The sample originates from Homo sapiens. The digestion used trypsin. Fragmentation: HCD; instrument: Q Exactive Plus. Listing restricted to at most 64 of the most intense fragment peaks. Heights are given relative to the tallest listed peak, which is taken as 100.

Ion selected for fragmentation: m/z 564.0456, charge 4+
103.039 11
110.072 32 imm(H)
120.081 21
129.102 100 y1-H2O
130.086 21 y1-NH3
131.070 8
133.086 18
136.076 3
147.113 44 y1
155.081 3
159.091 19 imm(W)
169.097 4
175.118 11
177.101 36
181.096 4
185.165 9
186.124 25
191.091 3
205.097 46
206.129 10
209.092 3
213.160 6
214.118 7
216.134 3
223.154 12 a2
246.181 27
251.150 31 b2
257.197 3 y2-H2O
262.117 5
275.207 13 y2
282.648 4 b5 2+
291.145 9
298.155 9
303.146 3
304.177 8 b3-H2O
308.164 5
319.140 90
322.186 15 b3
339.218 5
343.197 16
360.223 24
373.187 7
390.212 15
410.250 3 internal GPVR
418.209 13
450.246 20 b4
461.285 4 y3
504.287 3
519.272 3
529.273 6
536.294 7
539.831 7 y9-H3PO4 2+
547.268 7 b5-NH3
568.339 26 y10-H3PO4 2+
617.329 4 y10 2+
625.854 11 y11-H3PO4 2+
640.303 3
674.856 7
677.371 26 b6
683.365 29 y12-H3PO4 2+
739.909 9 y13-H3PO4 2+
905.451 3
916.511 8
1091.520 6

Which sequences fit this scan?
HLAQNLIDDGPVRPS[+79.9663]VWKK (near certain)

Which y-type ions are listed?
y1, y2, y3 and y10.

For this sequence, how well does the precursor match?
Using the theoretical m/z of 564.0440, one obtains an error of +2.9 ppm.